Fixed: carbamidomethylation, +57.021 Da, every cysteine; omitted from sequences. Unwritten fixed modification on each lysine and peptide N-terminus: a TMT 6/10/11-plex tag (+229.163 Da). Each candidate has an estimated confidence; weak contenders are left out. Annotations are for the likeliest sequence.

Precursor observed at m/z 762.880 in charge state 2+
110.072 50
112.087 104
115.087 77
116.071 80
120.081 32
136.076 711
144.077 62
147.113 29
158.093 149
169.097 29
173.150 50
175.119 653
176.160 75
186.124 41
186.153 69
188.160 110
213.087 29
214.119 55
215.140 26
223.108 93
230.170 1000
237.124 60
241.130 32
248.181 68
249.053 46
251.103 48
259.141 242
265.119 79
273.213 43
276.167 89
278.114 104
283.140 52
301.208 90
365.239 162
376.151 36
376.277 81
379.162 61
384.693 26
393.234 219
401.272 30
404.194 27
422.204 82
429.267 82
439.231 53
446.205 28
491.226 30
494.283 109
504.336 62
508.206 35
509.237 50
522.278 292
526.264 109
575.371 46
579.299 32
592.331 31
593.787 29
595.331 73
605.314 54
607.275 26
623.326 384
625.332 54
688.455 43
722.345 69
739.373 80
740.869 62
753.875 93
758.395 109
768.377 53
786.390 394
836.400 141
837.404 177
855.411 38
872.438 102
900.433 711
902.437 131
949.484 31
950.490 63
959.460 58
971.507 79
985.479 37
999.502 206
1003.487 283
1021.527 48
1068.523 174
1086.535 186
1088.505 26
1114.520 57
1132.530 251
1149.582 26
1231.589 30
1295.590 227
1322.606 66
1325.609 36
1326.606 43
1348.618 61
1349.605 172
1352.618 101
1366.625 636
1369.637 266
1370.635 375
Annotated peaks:
y1	175.119
y2	276.167
y3	439.231
y4	526.264
y5	625.332
y6	739.373
y7	902.437
y8	1003.487
y9	1132.530
b1	393.234
b2	522.278
b3	623.326
b4	786.390
b5	900.433
b6	999.502
b7	1086.535
y1-NH3	158.093
y2-NH3	259.141
y3-NH3	422.204
y4-NH3	509.237
y6-NH3	722.345
y8-H2O	985.479
y9-H2O	1114.520
b3-H2O	605.314
b4-H2O	768.377
b7-H2O	1068.523
b8-H2O	1231.589
a1	365.239
a2	494.283
a3	595.331
a4	758.395
a5	872.438
a6	971.507
p-H2O^2+	753.875
internal NV-CO	186.124
internal NV	214.119
internal SY-CO	223.108
internal TY-CO	237.124
internal SY	251.103
internal TY	265.119
internal YN	278.114
internal TYN	379.162
internal ETYN	508.206
Imm-R-NH3	112.087
Imm-Y	136.076
tag ion	230.170
Peptide call: YETYNVSYTR
Estimated probability: 99%
Formula: C66[13C]4H102N15[15N]O22; Theoretical neutral mass: 1523.7459 Da; Backbone bonds with an ion: 9 of 9; Protein: Large ribosomal subunit protein bL17m (mRpL17, Q9W0S6); Neutral mass: 1523.745 Da; Order not shown by the fragments: none

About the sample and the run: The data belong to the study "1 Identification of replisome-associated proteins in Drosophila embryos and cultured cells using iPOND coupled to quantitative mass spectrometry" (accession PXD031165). The sample is from Drosophila melanogaster. Sample details: extract: iPOND streptavidin pull-down of EdU-labelled nascent chromatin; multiplexed conditions: EdU pulse and thymidine chase replicates. Proteolysis: trypsin. Ions fragmented via HCD.